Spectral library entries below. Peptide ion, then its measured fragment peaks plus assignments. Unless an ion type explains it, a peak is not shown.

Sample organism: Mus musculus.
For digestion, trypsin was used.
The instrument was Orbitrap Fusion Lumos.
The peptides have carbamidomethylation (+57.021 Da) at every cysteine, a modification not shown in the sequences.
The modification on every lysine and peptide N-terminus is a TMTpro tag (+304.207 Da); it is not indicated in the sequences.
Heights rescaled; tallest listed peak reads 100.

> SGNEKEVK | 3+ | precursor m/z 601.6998
305.215	72 (cleaved tag)
392.249	41 (b1)
451.323	100 (y1)
550.393	59 (y2)
556.369	21 (y4²⁺)
563.314	34 (b3)
620.894	14 (y5²⁺)
627.356	34 (b6²⁺)
676.889	20 (b7²⁺)
679.438	49 (y3)
692.359	40 (b4)
706.428	14 (y7²⁺)
Confidence: high, 99%

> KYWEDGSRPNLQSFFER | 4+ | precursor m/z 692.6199
102.055	8 (imm(E))
112.087	13 (imm(R-NH3))
120.081	58 (imm(F))
136.076	14 (imm(Y))
158.093	10 (y1-NH3)
159.093	8 (imm(W))
175.120	81 (y1)
305.215	11 (cleaved tag)
325.189	8 (internal PNL)
369.264	7 (b1²⁺)
598.298	9 (y4)
665.871	10 (b5²⁺)
685.336	18 (y5)
719.368	100 (y12²⁺)
776.881	8 (y13²⁺)
777.388	11 (y13²⁺ 13C)
813.395	13 (y6)
926.481	15 (y7)
1120.557	9 (y9-NH3)
1137.573	45 (y9)
1420.698	11 (y12-NH3)
1437.729	11 (y12)
Confidence: high, 99%

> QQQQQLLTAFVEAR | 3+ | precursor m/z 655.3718
101.072	53 (imm(Q))
120.081	58 (imm(F))
175.120	52 (y1)
246.156	26 (y2)
257.126	27 (internal QQ)
305.215	63 (cleaved tag)
433.276	100 (b1)
561.333	68 (b2)
689.396	35 (b3)
692.377	45 (y6)
793.430	94 (y7)
817.462	47 (b4)
906.510	69 (y8)
1019.581	27 (y9)
Confidence: high, 99%

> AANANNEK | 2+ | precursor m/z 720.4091
257.126	8 (internal ANA)
305.216	66 (cleaved tag)
348.257	40 (a1)
376.253	100 (b1)
447.292	51 (b2)
451.322	68 (y1)
533.349	17 (a3)
561.333	60 (b3)
562.352	16 (y2-H2O)
580.371	30 (y2)
632.373	40 (b4)
694.405	38 (y3)
711.909	13 (prec-NH3²⁺)
718.419	8 (a5)
746.419	36 (b5)
808.463	30 (y4)
860.470	28 (b6)
861.461	8 (y5-H2O)
879.506	23 (y5)
989.491	36 (b7)
993.554	25 (y6)
1064.589	24 (y7)
Confidence: high, 99%

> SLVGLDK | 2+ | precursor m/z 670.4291
305.215	58 (cleaved tag)
364.253	14 (a1)
392.248	96 (b1)
451.323	100 (y1)
477.340	34 (a2)
487.322	17 (b2-H2O)
505.332	92 (b2)
566.349	43 (y2)
576.406	20 (a3)
604.401	94 (b3)
661.424	56 (b4)
679.431	20 (y3)
736.456	89 (y4)
746.508	17 (a5)
774.508	31 (b5)
835.521	30 (y5)
889.532	63 (b6)
Confidence: high, 99%